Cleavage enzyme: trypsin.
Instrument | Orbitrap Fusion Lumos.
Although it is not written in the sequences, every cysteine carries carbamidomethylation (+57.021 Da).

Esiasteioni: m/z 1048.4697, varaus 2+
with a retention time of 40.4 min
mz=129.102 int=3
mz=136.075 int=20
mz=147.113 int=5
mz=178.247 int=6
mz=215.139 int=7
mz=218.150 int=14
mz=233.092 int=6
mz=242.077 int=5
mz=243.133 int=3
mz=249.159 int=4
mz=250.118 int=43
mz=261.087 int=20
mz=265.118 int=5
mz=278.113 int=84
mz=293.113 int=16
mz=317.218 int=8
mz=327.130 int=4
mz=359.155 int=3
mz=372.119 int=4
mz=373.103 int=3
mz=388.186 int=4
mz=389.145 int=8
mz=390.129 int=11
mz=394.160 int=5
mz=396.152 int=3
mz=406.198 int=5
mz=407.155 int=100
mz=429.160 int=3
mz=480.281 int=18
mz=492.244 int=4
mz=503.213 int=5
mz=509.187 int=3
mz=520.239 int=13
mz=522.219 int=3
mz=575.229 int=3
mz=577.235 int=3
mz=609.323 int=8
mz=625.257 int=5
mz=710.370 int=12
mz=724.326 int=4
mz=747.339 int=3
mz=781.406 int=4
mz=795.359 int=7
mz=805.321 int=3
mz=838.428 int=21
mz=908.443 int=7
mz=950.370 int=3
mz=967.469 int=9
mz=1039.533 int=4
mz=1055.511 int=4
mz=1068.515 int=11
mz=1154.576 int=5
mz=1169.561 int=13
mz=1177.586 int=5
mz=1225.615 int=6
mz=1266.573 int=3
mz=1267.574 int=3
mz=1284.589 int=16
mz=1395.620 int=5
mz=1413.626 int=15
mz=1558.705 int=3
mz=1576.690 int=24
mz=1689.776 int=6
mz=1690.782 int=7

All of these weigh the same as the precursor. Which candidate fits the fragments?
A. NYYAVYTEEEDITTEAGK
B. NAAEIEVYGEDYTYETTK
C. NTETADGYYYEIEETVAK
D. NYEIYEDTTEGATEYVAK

D, that is, NYEIYEDTTEGATEYVAK. Series b and y, matched ions: 2 for A, 1 for B, 3 for C and 18 for D.

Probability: 99%
Peak identities:
  147.113 y1+
  218.150 y2+
  317.218 y3+
  480.281 y4+
  609.323 y5+
  710.370 y6+
  781.406 y7+
  838.428 y8+
  967.469 y9+
  1068.515 y10+
  1169.561 y11+
  1284.589 y12+
  1413.626 y13+
  1576.690 y14+
  1689.776 y15+
  278.113 b2+
  407.155 b3+
  520.239 b4+
  129.102 y1-H2O+
  1266.573 y12-H2O+
  1267.574 y12-NH3+
  1395.620 y13-H2O+
  261.087 b2-NH3+
  389.145 b3-H2O+
  390.129 b3-NH3+
  503.213 b4-NH3+
  250.118 a2+
  492.244 a4+
  215.139 int. EI-CO
  243.133 int. EI
  265.118 int. YE-CO
  293.113 int. YE
  359.155 int. TEGA
  388.186 int. YEI-H2O
  394.160 int. TEY
  406.198 int. YEI
  509.187 int. YEDT
  136.075 Imm-Y
  1690.782 y15+ iso1